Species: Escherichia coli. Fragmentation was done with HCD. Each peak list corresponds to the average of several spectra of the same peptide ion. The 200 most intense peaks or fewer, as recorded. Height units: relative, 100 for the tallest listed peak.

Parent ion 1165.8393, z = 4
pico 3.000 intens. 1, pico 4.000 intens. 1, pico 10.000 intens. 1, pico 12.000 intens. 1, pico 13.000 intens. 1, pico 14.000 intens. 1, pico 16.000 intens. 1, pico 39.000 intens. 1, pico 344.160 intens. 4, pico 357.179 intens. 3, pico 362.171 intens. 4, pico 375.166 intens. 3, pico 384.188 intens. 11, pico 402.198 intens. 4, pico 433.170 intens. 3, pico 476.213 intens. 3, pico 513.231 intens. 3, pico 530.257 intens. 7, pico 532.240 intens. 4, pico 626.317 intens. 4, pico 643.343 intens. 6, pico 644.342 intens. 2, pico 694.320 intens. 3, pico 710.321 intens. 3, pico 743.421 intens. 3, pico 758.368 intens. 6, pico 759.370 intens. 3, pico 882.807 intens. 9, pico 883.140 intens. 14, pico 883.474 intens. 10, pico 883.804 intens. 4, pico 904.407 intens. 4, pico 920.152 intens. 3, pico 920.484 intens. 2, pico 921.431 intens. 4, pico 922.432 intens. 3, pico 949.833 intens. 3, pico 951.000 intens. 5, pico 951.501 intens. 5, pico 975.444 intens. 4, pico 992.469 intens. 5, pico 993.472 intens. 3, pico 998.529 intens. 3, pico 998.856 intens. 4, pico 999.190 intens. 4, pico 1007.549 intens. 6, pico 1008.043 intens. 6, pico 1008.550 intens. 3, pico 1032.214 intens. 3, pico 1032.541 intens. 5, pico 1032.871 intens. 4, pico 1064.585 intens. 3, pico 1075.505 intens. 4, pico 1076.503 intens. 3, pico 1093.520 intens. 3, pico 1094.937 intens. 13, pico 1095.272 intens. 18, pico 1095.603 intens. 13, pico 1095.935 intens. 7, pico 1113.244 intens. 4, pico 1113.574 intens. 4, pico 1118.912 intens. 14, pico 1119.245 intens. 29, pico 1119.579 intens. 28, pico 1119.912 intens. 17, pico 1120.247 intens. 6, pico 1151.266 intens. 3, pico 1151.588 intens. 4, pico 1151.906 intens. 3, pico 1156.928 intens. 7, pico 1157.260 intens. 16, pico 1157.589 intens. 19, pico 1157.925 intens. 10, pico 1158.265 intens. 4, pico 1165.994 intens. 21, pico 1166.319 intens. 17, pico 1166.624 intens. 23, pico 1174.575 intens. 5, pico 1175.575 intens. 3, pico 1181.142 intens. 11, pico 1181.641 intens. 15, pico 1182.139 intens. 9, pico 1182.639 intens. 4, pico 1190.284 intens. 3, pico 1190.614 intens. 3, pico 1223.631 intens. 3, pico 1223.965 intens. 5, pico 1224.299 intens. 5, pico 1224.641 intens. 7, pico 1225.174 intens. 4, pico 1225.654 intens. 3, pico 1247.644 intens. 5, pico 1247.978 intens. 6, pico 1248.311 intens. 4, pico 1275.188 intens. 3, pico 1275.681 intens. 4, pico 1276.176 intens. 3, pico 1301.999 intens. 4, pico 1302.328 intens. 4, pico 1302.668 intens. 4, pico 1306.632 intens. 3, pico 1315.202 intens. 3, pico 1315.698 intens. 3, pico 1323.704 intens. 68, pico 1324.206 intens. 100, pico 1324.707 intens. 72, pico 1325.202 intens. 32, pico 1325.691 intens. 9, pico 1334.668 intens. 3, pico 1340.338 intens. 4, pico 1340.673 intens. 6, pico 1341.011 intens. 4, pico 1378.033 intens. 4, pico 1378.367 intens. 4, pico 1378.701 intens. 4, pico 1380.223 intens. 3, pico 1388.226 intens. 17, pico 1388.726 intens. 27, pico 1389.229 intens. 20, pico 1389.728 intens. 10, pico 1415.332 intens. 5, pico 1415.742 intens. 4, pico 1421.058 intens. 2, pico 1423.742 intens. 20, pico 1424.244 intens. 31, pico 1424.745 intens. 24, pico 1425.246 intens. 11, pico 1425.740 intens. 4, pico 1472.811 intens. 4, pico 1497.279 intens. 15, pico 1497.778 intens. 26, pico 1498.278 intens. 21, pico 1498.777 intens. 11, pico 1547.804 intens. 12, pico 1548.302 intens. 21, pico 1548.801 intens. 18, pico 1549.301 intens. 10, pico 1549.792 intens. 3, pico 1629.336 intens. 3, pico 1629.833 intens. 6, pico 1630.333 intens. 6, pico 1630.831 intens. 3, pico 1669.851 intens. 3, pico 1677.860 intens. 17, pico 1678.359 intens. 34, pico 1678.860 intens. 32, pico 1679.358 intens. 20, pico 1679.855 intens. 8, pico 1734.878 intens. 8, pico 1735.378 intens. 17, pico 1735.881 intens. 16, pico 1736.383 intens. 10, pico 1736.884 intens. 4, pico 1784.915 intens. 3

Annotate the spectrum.
743.421 y14(2+)
951.000 y18(2+)
1007.549 y19(2+)
1181.142 y22(2+)
1275.188 y24(2+)
1323.704 y25(2+)
882.807 y25(3+)
1388.226 y26(2+)
1423.742 y27(2+)
1497.279 y28(2+)
998.529 y28(3+)
1547.804 y29(2+)
1032.214 y29(3+)
1629.336 y30(2+)
1677.860 y31(2+)
1118.912 y31(3+)
1734.878 y32(2+)
1156.928 y32(3+)
1223.631 y34(3+)
402.198 b4
530.257 b5
643.343 b6
758.368 b7
921.431 b8
992.469 b9
1093.520 b10
1306.632 b12
1315.202 y25-NH3(2+)
384.188 b4-H2O
513.231 b5-NH3
626.317 b6-NH3
904.407 b8-NH3
975.444 b9-NH3
1075.505 b10-H2O
1174.575 b11-H2O
344.160 internal PYT-H2O
357.179 internal QLD
362.171 internal PYT
375.166 internal NPY
476.213 internal NPYT
644.342 b6+i
759.370 b7+i
883.140 y25(3+)+i
883.474 y25(3+)+2i
883.804 y25(3+)+3i
922.432 b8+i
951.501 y18(2+)+i
993.472 b9+i
998.856 y28(3+)+i
999.190 y28(3+)+2i
1008.043 y19(2+)+i
1008.550 y19(2+)+2i
1032.541 y29(3+)+i
1032.871 y29(3+)+2i
1076.503 b10-H2O+i
1119.245 y31(3+)+i
1119.579 y31(3+)+2i
1119.912 y31(3+)+3i
1157.260 y32(3+)+i
1157.589 y32(3+)+2i
1157.925 y32(3+)+3i
1175.575 b11-H2O+i
1181.641 y22(2+)+i
1182.139 y22(2+)+2i
1182.639 y22(2+)+3i
1223.965 y34(3+)+i
1224.299 y34(3+)+2i
1224.641 y34(3+)+3i
1275.681 y24(2+)+i
1276.176 y24(2+)+2i
1315.698 y25-NH3(2+)+i
1324.206 y25(2+)+i
1324.707 y25(2+)+2i
1325.202 y25(2+)+3i
1388.726 y26(2+)+i
1389.229 y26(2+)+2i
1389.728 y26(2+)+3i
1424.244 y27(2+)+i
1424.745 y27(2+)+2i
1425.246 y27(2+)+3i
1497.778 y28(2+)+i
1498.278 y28(2+)+2i
1498.777 y28(2+)+3i
1548.302 y29(2+)+i
1548.801 y29(2+)+2i
1549.301 y29(2+)+3i
1629.833 y30(2+)+i
1630.333 y30(2+)+2i
1630.831 y30(2+)+3i
1678.359 y31(2+)+i
1678.860 y31(2+)+2i
1679.358 y31(2+)+3i
1735.378 y32(2+)+i
1735.881 y32(2+)+2i
1736.383 y32(2+)+3i

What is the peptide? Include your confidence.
{"NSSLQLDYATVNPYTFAEPTSPHIISAQEGRPIESLVMSAGLR": "very strong"}